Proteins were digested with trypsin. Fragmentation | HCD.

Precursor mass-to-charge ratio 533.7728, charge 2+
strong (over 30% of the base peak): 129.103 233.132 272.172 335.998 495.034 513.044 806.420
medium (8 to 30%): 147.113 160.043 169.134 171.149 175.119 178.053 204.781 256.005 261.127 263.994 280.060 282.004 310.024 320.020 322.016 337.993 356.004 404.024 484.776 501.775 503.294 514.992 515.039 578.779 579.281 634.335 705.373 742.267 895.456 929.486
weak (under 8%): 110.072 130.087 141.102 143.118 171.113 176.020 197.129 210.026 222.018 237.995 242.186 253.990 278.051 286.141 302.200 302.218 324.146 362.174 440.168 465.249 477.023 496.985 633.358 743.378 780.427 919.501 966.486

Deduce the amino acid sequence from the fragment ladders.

For precursor m/z 533.7728 and charge 2+: neutral mass 1065.531 Da.

y ions: C-terminus first, starting mass water plus a proton (19.018):
y1 175.119: +156.101 = R
y 503.294: +328.175 = unidentified residues
y 634.335: +131.041 = M
y 705.373: +71.038 = A
y 806.420: +101.047 = T
y 919.501: +113.081 = L/I
Subtracting the last y ion from MH+: 147.04 = M(+15.99)

b ladder from the N-terminus, baseline proton = 1.007:
b2 261.127: +260.120 = possibly L/I + M(+15.99), or P + Y
b3 362.174: +101.047 = T

Putting the steps together: M(ox)LTAM[328.175]R. This is not a full sequence. I and L are not distinguished.

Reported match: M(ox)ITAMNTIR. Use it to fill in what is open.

The gap of 328.175 is NTI, calculated 328.175.
Its calculated mass is 1065.531 Da, and the precursor gives 1065.531.

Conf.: confident
Fragment matches: 175.12 is y1, 503.29 is y4, 634.34 is y5, 705.37 is y6, 806.42 is y7, 919.50 is y8, 261.13 is b2, 362.17 is b3, 197.13 is b2-CH4SO, 233.13 is a2, 501.78 is p-CH4SO 2+